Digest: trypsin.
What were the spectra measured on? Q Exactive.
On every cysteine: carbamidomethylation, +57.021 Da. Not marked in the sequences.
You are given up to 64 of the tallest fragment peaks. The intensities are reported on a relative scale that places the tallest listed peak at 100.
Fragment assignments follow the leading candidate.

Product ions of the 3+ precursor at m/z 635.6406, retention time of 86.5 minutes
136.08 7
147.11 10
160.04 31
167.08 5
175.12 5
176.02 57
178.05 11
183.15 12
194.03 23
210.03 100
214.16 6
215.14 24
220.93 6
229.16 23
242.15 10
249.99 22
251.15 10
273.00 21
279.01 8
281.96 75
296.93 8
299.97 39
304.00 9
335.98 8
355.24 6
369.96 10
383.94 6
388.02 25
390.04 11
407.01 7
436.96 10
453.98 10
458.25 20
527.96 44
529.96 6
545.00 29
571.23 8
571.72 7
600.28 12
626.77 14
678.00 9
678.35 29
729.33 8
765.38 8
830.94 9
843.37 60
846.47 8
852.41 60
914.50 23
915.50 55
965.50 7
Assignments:
y_1 147.11
y_6 678.35
y_7 765.38
y_8 852.41
y_9 965.50
b_2 251.15
b_5 600.28
b_6 729.33
b_7 843.37
imm Y 136.08
Top hit: HLYGEENPISSPSFEAK
P(correct): 0.99
Mods: none | Formula: C85H125N21O29 | Calculated mass: 1903.8952 Da | Precursor mass error: +2.5 ppm | Intensity explained: 20% | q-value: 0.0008 | Neutral mass: 1903.900 Da | Order not shown by the fragments: H1-L2, Y3-E5, P12-A16